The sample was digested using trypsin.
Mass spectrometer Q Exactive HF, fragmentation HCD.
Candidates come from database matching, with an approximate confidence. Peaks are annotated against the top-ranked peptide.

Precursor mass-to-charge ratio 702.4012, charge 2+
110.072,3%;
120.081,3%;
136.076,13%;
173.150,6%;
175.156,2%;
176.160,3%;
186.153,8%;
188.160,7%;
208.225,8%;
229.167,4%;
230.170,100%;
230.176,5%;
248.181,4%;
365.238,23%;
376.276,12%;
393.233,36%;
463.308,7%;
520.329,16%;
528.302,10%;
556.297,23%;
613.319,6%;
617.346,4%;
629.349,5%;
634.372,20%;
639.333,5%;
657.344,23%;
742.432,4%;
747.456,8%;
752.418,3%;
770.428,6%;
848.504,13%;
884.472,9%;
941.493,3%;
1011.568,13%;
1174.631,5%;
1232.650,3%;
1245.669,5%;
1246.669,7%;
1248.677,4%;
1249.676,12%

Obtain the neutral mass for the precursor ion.
That works out to 1402.788 Da: (m/z − 1.00728) × 2.

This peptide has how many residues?
8 amino acid residues.

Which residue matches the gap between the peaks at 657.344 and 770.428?
Measured gap 113.084 versus residue mass 113.084: a match to leucine or isoleucine (L/I).

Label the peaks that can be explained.
376.276 -> y1 +K[TMT6plex], 463.308 -> y2 +S, 520.329 -> y3 +G, 634.372 -> y4 +N, 747.456 -> y5 +L, 848.504 -> y6 +T, 1011.568 -> y7 +Y, 393.233 -> b1 +[TMT6plex]-Y, 556.297 -> b2 +Y, 657.344 -> b3 +T, 770.428 -> b4 +L, 884.472 -> b5 +N, 941.493 -> b6 +G, 617.346 -> y4-NH3, 639.333 -> b3-H2O, 752.418 -> b4-H2O, 365.238 -> a1, 528.302 -> a2, 629.349 -> a3, 742.432 -> a4, 136.076 -> immonium Y, 230.170 -> cleaved tag

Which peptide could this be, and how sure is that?
[TMT6plex]-YYTLNGSK[TMT6plex]
Chance of being right: 0.99

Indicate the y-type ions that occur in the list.
y1, y2, y3, y4, y5, y6 and y7.

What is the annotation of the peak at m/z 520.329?
It is y3 at m/z 520.329: the last 3 residues (GSK), charge 1+.